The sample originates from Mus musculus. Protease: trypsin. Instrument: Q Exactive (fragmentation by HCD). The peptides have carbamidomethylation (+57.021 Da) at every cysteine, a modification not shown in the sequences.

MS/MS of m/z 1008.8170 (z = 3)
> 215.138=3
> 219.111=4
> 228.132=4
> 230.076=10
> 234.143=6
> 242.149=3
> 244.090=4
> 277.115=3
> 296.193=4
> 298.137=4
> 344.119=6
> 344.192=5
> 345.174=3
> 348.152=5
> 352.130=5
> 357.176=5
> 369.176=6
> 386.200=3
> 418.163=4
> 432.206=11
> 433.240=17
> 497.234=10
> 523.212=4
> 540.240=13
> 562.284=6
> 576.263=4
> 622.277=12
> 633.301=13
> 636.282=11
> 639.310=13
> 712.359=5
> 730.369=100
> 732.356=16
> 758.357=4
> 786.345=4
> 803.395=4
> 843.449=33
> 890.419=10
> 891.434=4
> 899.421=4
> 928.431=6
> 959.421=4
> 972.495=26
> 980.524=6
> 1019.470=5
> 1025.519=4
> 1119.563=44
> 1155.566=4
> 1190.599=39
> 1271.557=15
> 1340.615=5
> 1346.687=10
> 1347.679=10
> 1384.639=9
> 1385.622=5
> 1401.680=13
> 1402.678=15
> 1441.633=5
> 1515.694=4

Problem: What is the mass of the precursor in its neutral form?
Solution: Taking the proton mass 1.00728 off the m/z and then multiplying by 3 gives 3023.429 Da.

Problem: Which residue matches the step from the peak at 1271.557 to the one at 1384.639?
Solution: Gap of 113.082 observed, consistent with residue mass 113.084 for leucine or isoleucine (L/I).

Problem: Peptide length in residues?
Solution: Number of residues: 27.

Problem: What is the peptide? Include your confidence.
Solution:
#1 DNNPVVM(+15.99)LENELMYGVAFELPAEAQSK 99%

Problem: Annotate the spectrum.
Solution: 219.111 -> int AF | 228.132 -> int GVA | 230.076 -> b2 | 234.143 -> y2 | 244.090 -> int EN | 277.115 -> int FE | 296.193 -> int PVV | 298.137 -> int PAE | 344.119 -> b3 | 344.192 -> y3-H2O | 345.174 -> y3-NH3 | 348.152 -> int AFE | 352.130 -> int MYG | 357.176 -> y7-NH3++ | 369.176 -> int PAEA | 433.240 -> y4 | 497.234 -> int PAEAQ | 523.212 -> b5-NH3 | 540.240 -> b5 | 562.284 -> y5 | 622.277 -> b6-NH3 | 639.310 -> b6 | 712.359 -> y7-H2O | 730.369 -> y7 | 786.345 -> b7 | 843.449 -> y8 | 899.421 -> b8 | 972.495 -> y9 | 1119.563 -> y10 | 1190.599 -> y11 | 1271.557 -> b11 | 1346.687 -> y13 | 1347.679 -> y13 iso1 | 1384.639 -> b12 | 1515.694 -> b13

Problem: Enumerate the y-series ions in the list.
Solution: y2, y4, y5, y7, y8, y9, y10, y11 and y13.

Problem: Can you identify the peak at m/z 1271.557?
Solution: The peak at m/z 1271.557 belongs to b11, i.e. the first 11 residues (DNNPVVMLENE), charge 1+.

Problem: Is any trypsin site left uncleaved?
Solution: Count: 0.

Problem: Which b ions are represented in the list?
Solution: b2, b3, b5, b6, b7, b8, b11, b12 and b13.